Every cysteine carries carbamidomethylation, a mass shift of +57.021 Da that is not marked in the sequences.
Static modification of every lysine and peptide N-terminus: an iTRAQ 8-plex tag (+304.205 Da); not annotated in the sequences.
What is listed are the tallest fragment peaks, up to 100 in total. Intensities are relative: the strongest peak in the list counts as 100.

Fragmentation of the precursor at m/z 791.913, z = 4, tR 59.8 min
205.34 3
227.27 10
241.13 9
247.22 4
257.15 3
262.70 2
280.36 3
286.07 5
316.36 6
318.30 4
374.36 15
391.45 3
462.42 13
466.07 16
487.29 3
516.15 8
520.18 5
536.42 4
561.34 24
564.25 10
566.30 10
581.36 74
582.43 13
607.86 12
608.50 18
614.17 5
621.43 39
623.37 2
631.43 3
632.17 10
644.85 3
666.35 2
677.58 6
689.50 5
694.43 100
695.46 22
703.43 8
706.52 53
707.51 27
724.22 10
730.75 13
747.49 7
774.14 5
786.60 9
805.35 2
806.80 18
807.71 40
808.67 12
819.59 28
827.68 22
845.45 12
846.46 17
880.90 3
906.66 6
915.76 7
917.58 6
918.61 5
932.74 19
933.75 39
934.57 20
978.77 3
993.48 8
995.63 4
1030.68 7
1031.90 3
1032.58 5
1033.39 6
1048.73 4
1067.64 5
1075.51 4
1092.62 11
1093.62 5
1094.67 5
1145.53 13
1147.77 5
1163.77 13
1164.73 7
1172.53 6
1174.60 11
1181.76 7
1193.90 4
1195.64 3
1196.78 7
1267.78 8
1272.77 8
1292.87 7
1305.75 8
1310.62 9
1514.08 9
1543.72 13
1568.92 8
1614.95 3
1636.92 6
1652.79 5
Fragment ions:
y4-NH3: 564.25
y4: 581.36
y4 isotope: 582.43
b3: 621.43
y5: 694.43
y5 isotope: 695.46
y14^2+: 806.80
y6: 807.71
y6 isotope: 808.67
b5: 846.46
y7: 906.66
b6: 993.48
y9 or b7: 1092.62
b17^2+: 1094.67
b8: 1163.77
b8 isotope: 1164.73
y22^2+: 1272.77
b12: 1652.79
Best candidate: SNDPQM(ox)VAENFVPPLLDAVLIDYQR
Posterior probability: 99%
Chemical formula: C134[13C]7H222N35[15N]O44S | Calculated monoisotopic mass: 3163.6167 Da | Explained intensity: 37% | Neutral mass: 3163.623 Da | Residues the ladder does not order: S1-D3, P4-Q5, V7-A8, E9-F11, P13-D17, D22-R25

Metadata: The specimen is from Rattus rattus. Sample details: material: INS-1E insulinoma cells; strain: INS-1E. Cleavage enzyme: trypsin. Instrument used: LTQ Orbitrap Velos. Fragmentation used: CID. Fragment masses are of low resolution, good to about 0.5 m/z.